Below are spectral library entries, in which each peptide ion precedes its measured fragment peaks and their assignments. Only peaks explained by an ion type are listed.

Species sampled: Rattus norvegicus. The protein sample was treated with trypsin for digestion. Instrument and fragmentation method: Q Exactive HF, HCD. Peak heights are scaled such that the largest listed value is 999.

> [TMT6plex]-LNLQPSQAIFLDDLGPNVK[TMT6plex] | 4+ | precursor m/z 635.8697
101.072	169	Imm-Q
120.082	472	Imm-F
230.171	655	whole tag
315.260	273	a1
343.256	597	b1
343.725	242	y4^2
376.277	999	y1
384.187	218	internal PSQA
457.298	283	b2
475.348	439	y2
570.382	277	b3
589.386	236	y3
686.441	341	y4
698.443	813	b4
743.465	318	y5
Probability correct: 99%

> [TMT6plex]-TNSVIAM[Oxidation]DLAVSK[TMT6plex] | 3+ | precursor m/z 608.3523
219.080	120	internal AM[Oxidation]
230.171	534	whole tag
263.070	254	internal M[Oxidation]D
334.107	533	internal AM[Oxidation]D
376.276	973	y1
447.191	165	internal IAM[Oxidation]D
463.309	999	y2
532.294	146	b3
562.378	689	y3
631.364	599	b4
633.416	667	y4
744.447	751	b5
815.485	372	b6
844.492	147	y6-17
1077.547	281	b8
Probability correct: 99%

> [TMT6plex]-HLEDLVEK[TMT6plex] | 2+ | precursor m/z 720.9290
110.072	175	Imm-H
230.171	999	whole tag
367.229	392	b1
376.275	379	y1
480.314	136	b2
505.318	151	y2
609.355	116	b3
717.471	230	y4
724.385	304	b4
837.465	104	b5
961.537	137	y6
1074.625	228	y7
Probability correct: 99%

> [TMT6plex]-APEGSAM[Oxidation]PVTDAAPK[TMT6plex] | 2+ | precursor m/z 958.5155
230.171	222	whole tag
273.213	74	a1
301.207	291	b1
376.278	58	y1
473.329	543	y2
527.311	56	b3
544.367	67	y3
589.232	65	internal PEGSAM[Oxidation]
615.404	244	y4
730.433	59	y5
825.427	63	b7-64
889.434	117	b7
926.518	999	parent-64^2
930.535	71	y7
950.007	80	parent-17^2
1027.594	153	y8
1237.633	109	b11-64
1301.630	64	b11
1379.699	76	b13-64
1443.688	61	b13
Probability correct: 99%

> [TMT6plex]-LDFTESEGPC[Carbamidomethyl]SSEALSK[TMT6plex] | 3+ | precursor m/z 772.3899
102.055	74	Imm-E
155.082	67	internal GP
217.082	77	internal ES
230.096	63	internal PC[Carbamidomethyl]-28
230.170	185	whole tag
258.091	87	internal PC[Carbamidomethyl]
315.112	76	internal GPC[Carbamidomethyl]
376.276	453	y1
458.283	98	b2
463.309	999	y2
576.393	557	y3
605.352	81	b3
647.431	547	y4
706.403	119	b4
776.473	175	y5
835.443	311	b5
863.506	188	y6
904.467	84	b6-18
922.473	177	b6
950.538	134	y7
1023.518	58	a7
1033.507	90	b7-18
1051.518	474	b7
1090.527	78	b8-18
1108.538	530	b8
1110.561	102	y8
Probability correct: 99%